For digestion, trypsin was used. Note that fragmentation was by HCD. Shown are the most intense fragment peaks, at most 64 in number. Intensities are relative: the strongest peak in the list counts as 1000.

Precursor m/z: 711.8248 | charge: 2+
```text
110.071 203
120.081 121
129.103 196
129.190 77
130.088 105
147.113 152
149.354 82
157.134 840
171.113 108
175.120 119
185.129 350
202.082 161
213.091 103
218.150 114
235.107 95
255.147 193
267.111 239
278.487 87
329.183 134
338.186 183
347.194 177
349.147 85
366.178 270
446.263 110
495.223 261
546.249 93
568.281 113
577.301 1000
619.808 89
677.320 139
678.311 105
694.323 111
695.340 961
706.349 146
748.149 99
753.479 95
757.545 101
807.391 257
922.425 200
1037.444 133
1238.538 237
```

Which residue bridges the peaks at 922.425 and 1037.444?
They sit 115.019 apart, and that matches aspartate (D) (residue mass 115.027).

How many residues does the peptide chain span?
A total of 13 residues.

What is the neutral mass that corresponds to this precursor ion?
It is 1421.635 Da, since (m/z − 1.00728) × 2 gives that value.

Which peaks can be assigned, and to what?
577.301 (y5); 157.134 (a2); 185.129 (b2); 807.391 (y7); 1238.538 (y11); 922.425 (y8); 129.103 (y1-18); 202.082 (int SN); 147.113 (y1); 706.349 (y6); 1037.444 (y9); 120.081 (imm(F)); 130.088 (y1-17)

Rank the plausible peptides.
{"AISNDDTEPGFEK": "99%"}

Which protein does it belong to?
ATP-dependent RNA helicase MRH4, mitochondrial (MRH4, P53166), residues 377 to 389.

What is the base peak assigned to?
m/z 577.301 is y5: the last 5 residues (PGFEK), charge 1+.